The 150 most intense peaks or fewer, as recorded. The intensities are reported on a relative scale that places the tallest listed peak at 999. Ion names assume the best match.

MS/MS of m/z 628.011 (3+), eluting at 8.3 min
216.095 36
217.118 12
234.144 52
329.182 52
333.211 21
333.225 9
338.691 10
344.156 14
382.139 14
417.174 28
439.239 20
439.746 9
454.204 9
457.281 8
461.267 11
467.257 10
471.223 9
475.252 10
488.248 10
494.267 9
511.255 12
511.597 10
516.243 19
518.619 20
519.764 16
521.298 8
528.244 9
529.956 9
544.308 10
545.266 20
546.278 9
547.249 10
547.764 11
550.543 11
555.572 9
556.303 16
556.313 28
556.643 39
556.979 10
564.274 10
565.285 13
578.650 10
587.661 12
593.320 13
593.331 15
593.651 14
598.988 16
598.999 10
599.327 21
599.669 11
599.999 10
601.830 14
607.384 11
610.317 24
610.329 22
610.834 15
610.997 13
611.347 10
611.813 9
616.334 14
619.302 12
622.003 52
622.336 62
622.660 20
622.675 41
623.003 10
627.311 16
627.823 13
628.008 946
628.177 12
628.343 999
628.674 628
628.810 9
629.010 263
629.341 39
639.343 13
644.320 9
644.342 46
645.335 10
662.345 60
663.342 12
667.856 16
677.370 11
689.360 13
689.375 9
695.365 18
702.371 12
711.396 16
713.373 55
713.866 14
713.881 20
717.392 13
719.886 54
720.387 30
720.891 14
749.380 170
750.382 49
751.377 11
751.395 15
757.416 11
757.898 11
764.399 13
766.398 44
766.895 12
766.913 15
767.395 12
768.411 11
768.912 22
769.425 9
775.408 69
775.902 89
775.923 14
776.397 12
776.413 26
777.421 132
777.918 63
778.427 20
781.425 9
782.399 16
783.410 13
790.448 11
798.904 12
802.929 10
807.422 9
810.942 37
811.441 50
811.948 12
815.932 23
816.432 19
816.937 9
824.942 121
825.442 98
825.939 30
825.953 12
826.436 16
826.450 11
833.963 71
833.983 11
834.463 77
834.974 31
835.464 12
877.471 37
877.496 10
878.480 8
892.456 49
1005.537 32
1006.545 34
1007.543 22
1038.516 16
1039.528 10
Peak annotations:
234.144: y2 +KS
333.211: y3 +V
461.267: y4 +Q
662.345: y7 +GGS
749.380: y8 +S
877.471: y9 +K
439.239: y9^2
713.373: y14^2
777.421: y15^2 +K
833.963: y16^2 +I
598.999: y17^3 +Q
216.095: b2 +SQ
329.182: b3 +I
457.281: b4 +K
544.308: b5 +S
764.399: b7 +YG
892.456: b8 +Q
1005.537: b9 +L
639.343: b12^2 +KSG
667.856: b13^2 +G
775.408: b15^2 +SQ
824.942: b16^2 +V
217.118: y2-NH3
644.342: y7-H2O
768.411: y15-H2O^2
768.912: y15-NH3^2
689.360: b6-H2O
494.267: b9-H2O^2
601.830: b11-H2O^2
702.371: b14-H2O^2
766.398: b15-H2O^2
815.932: b16-H2O^2
622.003: prec-H2O^3
628.008: prec^3
622.336: prec-H2O^3 M+1
622.675: prec-H2O^3 M+2
628.343: prec^3 M+1
628.674: prec^3 M+2
629.010: prec^3 M+3
663.342: y7 M+1
750.382: y8 M+1
766.895: b15-H2O^2 M+1
767.395: b15-H2O^2 M+2
775.902: b15^2 M+1
777.918: y15^2 M+1
778.427: y15^2 M+2
816.432: b16-H2O^2 M+1
816.937: b16-H2O^2 M+2
825.442: b16^2 M+1
825.939: b16^2 M+2
826.436: b16^2 M+3
834.463: y16^2 M+1
878.480: y9 M+1
1006.545: b9 M+1
1007.543: b9 M+2
Peptide: SQIKSYGQLKSGGSQVKS
Posterior probability: 0.99
Elemental formula: C80H136N24O28 | Explained intensity: 77% | Backbone bonds with an ion: 15 of 17 | Order not fixed by the main ion series: Y6-G7, K17-S18

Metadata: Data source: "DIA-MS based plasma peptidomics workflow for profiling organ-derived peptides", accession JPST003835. Sample: Mus musculus. Conditions of this sample: material: muscle; extract: endogenous peptide extract. A protease was not used on the sample before the peptides were measured. Instrument of acquisition: timsTOF HT.